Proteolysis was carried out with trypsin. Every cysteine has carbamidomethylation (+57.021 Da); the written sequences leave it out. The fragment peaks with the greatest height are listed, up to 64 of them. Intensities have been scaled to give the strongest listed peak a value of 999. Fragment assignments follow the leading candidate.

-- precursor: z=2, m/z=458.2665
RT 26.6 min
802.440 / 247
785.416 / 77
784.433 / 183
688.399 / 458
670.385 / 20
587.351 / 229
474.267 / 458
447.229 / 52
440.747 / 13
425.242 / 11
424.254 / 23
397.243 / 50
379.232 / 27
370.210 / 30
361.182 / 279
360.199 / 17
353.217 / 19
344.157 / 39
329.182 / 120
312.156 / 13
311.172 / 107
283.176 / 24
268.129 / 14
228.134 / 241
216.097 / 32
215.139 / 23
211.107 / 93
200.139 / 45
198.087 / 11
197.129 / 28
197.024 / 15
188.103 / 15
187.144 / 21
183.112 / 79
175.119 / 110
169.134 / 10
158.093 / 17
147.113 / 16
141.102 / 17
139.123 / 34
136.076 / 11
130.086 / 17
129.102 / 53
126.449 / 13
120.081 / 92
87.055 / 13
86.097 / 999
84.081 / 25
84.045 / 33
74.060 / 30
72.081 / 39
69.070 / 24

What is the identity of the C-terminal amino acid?
R, arginine.

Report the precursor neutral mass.
The expression (m/z − 1.00728) × 2 evaluates to 914.518 Da.

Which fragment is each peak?
175.12: y1, 361.18: y3, 474.27: y4, 587.35: y5, 688.40: y6, 802.44: y7, 228.13: b2, 329.18: b3, 158.09: y1-NH3, 344.16: y3-NH3, 670.39: y6-H2O, 784.43: y7-H2O, 785.42: y7-NH3, 211.11: b2-NH3, 311.17: b3-H2O, 312.16: b3-NH3, 424.25: b4-H2O, 425.24: b4-NH3, 200.14: a2, 187.14: int. TL-CO, 188.10: int. NT-CO, 197.13: int. TL-H2O, 198.09: int. NT-H2O, 215.14: int. TL, 216.10: int. NT, 74.06: imm. T, 84.05: imm. E-H2O, 86.10: imm. L/I, 87.06: imm. N

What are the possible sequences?
INTLIGER (99%)

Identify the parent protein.
Uncharacterized protein (SMACR_08610, A0A8S8ZIB3), residues 176 to 183.

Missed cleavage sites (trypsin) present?
Missed cleavages: none.

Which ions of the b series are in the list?
b2 and b3.